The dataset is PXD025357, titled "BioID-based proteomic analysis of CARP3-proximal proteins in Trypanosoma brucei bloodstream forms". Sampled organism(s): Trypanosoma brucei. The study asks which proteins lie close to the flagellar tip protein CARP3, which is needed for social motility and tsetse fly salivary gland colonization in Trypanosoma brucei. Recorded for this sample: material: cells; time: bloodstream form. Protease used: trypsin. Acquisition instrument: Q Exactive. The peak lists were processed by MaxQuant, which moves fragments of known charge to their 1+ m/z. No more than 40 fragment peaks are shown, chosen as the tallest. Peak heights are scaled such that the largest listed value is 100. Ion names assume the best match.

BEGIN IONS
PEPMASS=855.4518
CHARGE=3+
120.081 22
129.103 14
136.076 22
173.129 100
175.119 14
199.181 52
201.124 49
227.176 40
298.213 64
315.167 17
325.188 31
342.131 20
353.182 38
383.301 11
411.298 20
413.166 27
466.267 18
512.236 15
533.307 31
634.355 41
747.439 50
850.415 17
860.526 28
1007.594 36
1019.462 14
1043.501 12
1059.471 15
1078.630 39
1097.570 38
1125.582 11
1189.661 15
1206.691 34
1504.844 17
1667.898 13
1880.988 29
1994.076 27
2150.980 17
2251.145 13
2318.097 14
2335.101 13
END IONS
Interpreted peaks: y5 (533.307), y6 +T (634.355), y7 +L (747.439), y8 +I (860.526), y9 +F (1007.594), y10 +A (1078.630), y11 +Q (1206.691), y15 (1504.844), b2 +SI (201.124), b3 +N (315.167), y1-H2O (129.103), y11-NH3 (1189.661), a2 (173.129), internal IL-CO (199.181), internal IL (227.176), internal INP (325.188), internal PDE (342.131), internal PDEA (413.166), internal PDEAV (512.236), immonium F (120.081), immonium Y (136.076)
Peptide candidates:
- SINPDEAVAYGAAVQAFILTGGK[Carbamidomethyl]SK	35%
Measured neutral mass: 2563.334 Da